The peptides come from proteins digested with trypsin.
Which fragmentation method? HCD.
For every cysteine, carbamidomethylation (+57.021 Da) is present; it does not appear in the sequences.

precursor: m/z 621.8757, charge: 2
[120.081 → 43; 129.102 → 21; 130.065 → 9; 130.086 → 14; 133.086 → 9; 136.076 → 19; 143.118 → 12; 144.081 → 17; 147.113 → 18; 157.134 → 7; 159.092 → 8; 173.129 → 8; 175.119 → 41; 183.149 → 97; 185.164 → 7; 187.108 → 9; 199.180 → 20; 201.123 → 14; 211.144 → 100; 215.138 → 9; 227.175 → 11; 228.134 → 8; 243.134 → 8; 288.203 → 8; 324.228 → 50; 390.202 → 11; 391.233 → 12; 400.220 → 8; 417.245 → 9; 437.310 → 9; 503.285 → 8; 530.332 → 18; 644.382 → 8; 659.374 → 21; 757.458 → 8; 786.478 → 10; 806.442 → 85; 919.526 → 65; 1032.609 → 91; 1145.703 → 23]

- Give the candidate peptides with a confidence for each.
  PLLIFEILQ[Deamidated]R
ID confidence: confident, 99%

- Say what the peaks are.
  120.081 -> F immonium; 175.119 -> y1+; 183.149 -> a2+; 199.180 -> int(LL-CO); 211.144 -> b2+; 215.138 -> int(EI-CO); 227.175 -> int(LL); 243.134 -> int(EI); 324.228 -> b3+; 390.202 -> int(IFE); 400.220 -> y3-NH3+; 417.245 -> y3+; 437.310 -> b4+; 503.285 -> int(LIFE); 530.332 -> y4+; 659.374 -> y5+; 806.442 -> y6+; 919.526 -> y7+; 1032.609 -> y8+; 1145.703 -> y9+

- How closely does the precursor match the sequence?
  Calc. m/z 621.8765, error -1.2 ppm.

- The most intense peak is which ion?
  m/z: 211.144 | Ion: b2+ | Description: the first 2 residues (PL), charge 1+

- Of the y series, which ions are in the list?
  y1, y3, y4, y5, y6, y7, y8 and y9.

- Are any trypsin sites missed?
  No, none.